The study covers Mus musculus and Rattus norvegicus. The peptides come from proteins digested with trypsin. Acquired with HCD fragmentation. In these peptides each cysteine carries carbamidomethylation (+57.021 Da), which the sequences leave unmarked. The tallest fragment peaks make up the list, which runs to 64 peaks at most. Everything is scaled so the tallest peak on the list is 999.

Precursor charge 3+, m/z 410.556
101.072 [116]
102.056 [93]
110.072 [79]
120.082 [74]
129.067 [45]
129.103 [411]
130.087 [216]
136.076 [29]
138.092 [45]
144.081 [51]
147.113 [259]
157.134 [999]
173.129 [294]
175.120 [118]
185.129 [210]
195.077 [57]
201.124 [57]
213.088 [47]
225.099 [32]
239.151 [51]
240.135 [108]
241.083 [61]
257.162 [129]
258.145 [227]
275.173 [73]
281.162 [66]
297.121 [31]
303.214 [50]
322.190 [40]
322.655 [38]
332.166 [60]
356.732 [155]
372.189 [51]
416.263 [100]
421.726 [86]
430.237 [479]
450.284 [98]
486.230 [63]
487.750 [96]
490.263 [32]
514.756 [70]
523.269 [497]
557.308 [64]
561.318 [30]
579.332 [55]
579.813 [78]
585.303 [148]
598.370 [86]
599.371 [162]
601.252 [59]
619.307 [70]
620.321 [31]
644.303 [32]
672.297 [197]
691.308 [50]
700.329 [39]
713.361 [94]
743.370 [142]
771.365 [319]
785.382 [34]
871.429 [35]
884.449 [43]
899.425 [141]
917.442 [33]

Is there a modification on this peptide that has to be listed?
No modifications to list.

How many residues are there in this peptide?
Residues: 11.

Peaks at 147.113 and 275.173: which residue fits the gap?
With a residue mass of 128.059, glutamine (Q) matches the gap of 128.060.

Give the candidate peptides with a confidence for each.
ALADEREAVQK
Certainty: 0.99

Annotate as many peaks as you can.
147.113 y1 | 275.173 y2 | 430.237 y7(2+) | 487.750 y8(2+) | 523.269 y9(2+) | 579.813 y10(2+) | 185.129 b2 | 785.382 b7 | 129.103 y1-H2O | 130.087 y1-NH3 | 257.162 y2-H2O | 258.145 y2-NH3 | 421.726 y7-NH3(2+) | 514.756 y9-NH3(2+) | 157.134 a2 | 486.230 int(EREA) | 101.072 immonium Q | 102.056 immonium E

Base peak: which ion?
The ion a2 accounts for m/z 157.134: the first 2 residues (AL), charge 1+, minus CO.

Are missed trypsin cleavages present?
The enzyme failed to cut after R6, giving a count of 1.

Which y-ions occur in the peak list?
y1, y2, y7, y8, y9 and y10.